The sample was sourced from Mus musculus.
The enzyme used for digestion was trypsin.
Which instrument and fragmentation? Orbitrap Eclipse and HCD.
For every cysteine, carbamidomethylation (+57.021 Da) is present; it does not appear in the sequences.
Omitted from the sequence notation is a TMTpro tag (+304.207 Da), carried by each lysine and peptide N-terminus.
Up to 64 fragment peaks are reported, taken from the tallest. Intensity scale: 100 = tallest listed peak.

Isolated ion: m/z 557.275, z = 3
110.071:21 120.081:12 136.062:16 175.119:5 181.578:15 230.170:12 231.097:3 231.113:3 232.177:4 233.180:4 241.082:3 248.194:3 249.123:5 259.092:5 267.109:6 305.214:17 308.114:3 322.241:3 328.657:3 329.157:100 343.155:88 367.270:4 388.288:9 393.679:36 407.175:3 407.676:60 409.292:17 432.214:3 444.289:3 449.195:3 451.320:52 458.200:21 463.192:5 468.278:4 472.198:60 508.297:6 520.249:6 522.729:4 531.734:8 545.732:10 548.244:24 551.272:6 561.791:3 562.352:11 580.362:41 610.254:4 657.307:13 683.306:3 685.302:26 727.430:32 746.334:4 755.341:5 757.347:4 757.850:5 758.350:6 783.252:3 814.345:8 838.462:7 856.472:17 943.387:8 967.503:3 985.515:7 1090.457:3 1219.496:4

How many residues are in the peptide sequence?
7 residues.

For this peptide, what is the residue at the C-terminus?
That is lysine (K).

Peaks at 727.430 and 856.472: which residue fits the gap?
Gap of 129.042 observed, consistent with residue mass 129.043 for glutamate (E).

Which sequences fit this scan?
Y[Phospho]HEEFEK
Confidence in the match: 0.99

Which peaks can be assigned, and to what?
{"y1": 451.320, "y2": 580.362, "y3": 727.430, "y4": 856.472, "y5": 985.515, "y6++": 561.791, "b1": 548.244, "b2": 685.302, "b2++": 343.155, "b3": 814.345, "b3++": 407.676, "b4": 943.387, "b4++": 472.198, "b5": 1090.457, "b5++": 545.732, "b6": 1219.496, "b6++": 610.254, "y2-H2O": 562.352, "y4-H2O": 838.462, "y5-H2O": 967.503, "b4-H2O++": 463.192, "a1": 520.249, "a2": 657.307, "precursor-H2O+++": 551.272, "internal EE-CO": 231.097, "internal EE-H2O": 241.082, "internal EE": 259.092, "internal HE": 267.109, "H immonium": 110.071, "F immonium": 120.081, "cleaved tag": 305.214}

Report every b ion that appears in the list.
b1, b2, b3, b4, b5 and b6.